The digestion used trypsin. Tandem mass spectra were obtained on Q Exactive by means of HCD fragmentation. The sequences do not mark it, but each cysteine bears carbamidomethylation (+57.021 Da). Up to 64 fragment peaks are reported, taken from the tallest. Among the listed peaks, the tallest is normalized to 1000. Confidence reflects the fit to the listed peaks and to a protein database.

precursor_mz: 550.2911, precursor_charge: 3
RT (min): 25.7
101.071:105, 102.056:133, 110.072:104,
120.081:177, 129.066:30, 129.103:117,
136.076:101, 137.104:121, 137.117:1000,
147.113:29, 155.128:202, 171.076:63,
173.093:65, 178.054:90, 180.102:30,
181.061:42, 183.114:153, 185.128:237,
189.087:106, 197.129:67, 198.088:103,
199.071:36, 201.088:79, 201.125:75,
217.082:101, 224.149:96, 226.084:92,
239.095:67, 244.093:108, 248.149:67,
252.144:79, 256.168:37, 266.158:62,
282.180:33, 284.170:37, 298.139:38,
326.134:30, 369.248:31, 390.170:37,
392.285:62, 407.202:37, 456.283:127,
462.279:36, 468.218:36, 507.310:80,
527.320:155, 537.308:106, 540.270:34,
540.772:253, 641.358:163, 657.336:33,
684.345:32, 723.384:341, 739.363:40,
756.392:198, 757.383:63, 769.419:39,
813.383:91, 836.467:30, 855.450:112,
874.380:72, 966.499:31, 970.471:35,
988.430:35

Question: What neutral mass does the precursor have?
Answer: 1647.851 Da, found by subtracting 1.00728 from the m/z and multiplying the difference by 3.

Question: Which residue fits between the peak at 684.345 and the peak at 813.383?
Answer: The spacing comes out at 129.038. That corresponds to glutamate (E), residue mass 129.043.

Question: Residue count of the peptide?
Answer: Its length is 14 residues.

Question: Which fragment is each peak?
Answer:
y1: 155.13
y3: 392.29
y4: 507.31
y6: 723.38
y7: 836.47
b2: 224.15
b5: 537.31
b6: 684.35
b7: 813.38
b7 2+: 407.20
y1-H2O: 137.12
b13-NH3 2+: 739.36
imm. E: 102.06

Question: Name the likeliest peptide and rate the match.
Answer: SK[Label:13C(6)15N(2)]AELM[Oxidation]EISEDK[Label:13C(6)15N(2)]TK[Label:13C(6)15N(2)] (confident, 99%)

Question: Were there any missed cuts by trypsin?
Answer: There are none.

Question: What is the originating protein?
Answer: Lupus La protein (SSB, P05455, Homo sapiens), residues 75 to 88.

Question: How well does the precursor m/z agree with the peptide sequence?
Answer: Error in ppm: +3.8 (calculated m/z 550.2890).

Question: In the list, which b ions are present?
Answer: b2, b5, b6 and b7.